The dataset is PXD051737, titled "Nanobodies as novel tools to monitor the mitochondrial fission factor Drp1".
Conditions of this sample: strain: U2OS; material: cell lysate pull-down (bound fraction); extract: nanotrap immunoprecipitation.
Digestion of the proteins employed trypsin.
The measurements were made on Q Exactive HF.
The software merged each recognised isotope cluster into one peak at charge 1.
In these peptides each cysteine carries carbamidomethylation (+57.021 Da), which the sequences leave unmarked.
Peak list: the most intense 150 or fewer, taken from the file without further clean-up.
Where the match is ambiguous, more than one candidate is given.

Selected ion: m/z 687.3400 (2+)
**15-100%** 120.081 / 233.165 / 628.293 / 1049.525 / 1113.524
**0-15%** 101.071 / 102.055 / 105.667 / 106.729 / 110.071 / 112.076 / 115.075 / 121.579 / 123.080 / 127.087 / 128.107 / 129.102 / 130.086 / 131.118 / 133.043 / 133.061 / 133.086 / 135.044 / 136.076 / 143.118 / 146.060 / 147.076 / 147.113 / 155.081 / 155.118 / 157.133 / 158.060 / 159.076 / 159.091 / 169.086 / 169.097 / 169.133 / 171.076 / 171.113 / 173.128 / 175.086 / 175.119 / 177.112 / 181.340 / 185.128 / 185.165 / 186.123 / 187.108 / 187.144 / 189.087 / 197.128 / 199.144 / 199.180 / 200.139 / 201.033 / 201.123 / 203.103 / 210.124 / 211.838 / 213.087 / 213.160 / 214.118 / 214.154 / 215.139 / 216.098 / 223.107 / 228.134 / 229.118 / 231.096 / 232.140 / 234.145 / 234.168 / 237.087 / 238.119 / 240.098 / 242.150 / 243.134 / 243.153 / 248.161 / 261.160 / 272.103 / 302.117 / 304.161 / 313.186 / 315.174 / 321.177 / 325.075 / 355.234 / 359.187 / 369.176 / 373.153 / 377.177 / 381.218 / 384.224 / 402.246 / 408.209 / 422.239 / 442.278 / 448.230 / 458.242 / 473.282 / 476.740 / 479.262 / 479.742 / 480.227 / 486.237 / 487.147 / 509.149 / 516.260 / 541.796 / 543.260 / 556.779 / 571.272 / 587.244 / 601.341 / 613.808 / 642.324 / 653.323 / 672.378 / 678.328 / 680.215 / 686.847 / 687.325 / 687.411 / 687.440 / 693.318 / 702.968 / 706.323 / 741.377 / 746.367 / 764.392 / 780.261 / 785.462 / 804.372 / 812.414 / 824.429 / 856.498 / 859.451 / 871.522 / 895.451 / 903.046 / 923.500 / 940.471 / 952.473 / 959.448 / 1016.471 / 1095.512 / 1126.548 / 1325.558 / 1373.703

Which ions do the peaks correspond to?
147.113 y1
234.145 y2
321.177 y3
408.209 y4
571.272 y5
628.293 y6
741.377 y7
812.414 y8
959.448 y9
480.227 y9^2
1016.471 y10
1113.524 y11
613.808 y12^2
261.160 b2
129.102 y1-H2O
130.086 y1-NH3
895.451 y9-CH4SO
448.230 y9-CH4SO^2
952.473 y10-CH4SO
1049.525 y11-CH4SO
1095.512 y11-H2O
233.165 a2
127.087 internal PG-CO
143.118 internal IG-CO
155.081 internal PG
157.133 internal AI-CO
171.113 internal IG
185.128 internal AI
242.150 internal AIG
302.117 internal PGM(+15.99)
373.153 internal PGM(+15.99)A
486.237 internal PGM(+15.99)AI
543.260 internal PGM(+15.99)AIG
120.081 imm(F)
136.076 imm(Y)
234.168 a2 iso1
243.153 internal AIG iso1

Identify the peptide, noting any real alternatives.
FLPGM(+15.99)AIGYSSSK - 0.99

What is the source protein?
Spermidine synthase (SRM, P19623), residues 136 to 148.

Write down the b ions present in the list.
b2.

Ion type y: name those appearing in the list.
y1, y2, y3, y4, y5, y6, y7, y8, y9, y10, y11 and y12.

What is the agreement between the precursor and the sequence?
m/z (calc) = 687.3421; error = -3.1 ppm.